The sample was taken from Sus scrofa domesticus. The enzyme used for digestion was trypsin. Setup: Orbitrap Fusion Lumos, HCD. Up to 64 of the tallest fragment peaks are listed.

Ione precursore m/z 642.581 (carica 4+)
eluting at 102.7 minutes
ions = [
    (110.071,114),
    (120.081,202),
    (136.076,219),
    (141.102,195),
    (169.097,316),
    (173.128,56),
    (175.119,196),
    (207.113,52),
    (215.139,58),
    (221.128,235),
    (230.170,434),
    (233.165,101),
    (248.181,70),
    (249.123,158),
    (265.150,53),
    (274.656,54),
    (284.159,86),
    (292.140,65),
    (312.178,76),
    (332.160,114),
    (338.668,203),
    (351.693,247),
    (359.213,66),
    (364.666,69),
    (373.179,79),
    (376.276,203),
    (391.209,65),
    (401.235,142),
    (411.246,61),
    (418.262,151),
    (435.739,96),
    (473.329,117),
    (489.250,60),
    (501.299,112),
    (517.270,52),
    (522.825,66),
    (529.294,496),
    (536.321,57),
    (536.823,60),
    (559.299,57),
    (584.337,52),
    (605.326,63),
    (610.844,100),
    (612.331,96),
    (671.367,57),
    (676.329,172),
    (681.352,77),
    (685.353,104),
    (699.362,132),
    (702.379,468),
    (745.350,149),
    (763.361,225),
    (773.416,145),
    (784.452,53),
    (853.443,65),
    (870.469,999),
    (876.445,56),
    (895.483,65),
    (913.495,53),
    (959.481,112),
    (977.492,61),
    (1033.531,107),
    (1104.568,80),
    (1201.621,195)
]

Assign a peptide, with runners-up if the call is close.
(tmt)-GNQM(ox)SITFLEPAYPAPGHVHR
P(correct): 0.99

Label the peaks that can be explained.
{"y1": 175.119, "y2": 312.178, "y3": 411.246, "y4²⁺": 274.656, "y5": 605.326, "y6": 702.379, "y6²⁺": 351.693, "y7": 773.416, "y8": 870.469, "y8²⁺": 435.739, "y9": 1033.531, "y9²⁺": 517.270, "y10": 1104.568, "y11": 1201.621, "b2": 401.235, "b3": 529.294, "b4": 676.329, "b5": 763.361, "b6": 876.445, "b7": 977.492, "y6-NH3": 685.353, "y8-NH3": 853.443, "b4-CH4SO": 612.331, "b5-CH4SO": 699.362, "b5-H2O": 745.350, "b7-CH4SO": 913.495, "b7-H2O": 959.481, "a3": 501.299, "PA-CO internal": 141.102, "PA internal": 169.097, "IT internal": 215.139, "TF-CO internal": 221.128, "TF internal": 249.123, "PGH internal": 292.140, "PAY internal": 332.160, "PGHV internal": 391.209, "PAPGHV internal": 559.299, "immonium H": 110.071, "immonium F": 120.081, "immonium Y": 136.076, "cleaved tag": 230.170}

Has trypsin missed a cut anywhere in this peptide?
Missed cleavages: none.

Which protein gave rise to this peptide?
Laminin subunit alpha-5 (A0A480MW82), residues 1732 to 1752; the same sequence is also encoded elsewhere (other genes: 12).

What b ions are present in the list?
b2, b3, b4, b5, b6 and b7.